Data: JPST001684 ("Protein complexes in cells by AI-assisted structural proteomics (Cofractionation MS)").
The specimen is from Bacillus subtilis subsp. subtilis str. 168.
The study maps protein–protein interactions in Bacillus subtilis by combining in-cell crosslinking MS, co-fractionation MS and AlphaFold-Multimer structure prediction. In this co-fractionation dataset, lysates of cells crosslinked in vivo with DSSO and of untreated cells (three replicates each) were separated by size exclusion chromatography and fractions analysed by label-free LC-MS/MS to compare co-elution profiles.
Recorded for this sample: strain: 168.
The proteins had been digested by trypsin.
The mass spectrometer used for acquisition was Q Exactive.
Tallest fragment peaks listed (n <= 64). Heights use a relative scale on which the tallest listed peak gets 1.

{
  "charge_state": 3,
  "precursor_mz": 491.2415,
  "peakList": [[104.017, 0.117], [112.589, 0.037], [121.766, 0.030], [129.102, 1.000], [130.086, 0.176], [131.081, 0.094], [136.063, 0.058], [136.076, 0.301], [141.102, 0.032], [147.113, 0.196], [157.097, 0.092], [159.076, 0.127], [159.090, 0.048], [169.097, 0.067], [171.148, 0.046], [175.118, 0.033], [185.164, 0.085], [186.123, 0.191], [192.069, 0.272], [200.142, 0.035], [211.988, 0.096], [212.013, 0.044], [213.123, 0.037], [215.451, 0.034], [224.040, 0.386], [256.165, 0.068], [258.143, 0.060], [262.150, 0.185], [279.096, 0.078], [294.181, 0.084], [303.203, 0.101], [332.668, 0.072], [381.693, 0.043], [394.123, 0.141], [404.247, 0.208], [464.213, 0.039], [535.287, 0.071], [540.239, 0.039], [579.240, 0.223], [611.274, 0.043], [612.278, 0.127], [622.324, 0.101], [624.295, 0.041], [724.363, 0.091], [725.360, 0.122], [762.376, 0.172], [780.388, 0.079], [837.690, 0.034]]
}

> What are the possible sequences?
GKYDDIGTSMTGVK (confidence 0.99)

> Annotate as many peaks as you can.
129.102 (y1-H2O); 130.086 (y1-NH3); 136.076 (imm Y); 147.113 (y1); 169.097 (b2-NH3); 186.123 (b2); 258.143 (internal TGV); 303.203 (y3); 381.693 (y8-H2O²⁺); 394.123 (internal YDD); 404.247 (y4); 464.213 (b4); 535.287 (y5); 579.240 (b5); 622.324 (y6); 762.376 (y8-H2O); 780.388 (y8)

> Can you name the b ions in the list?
b2, b4 and b5.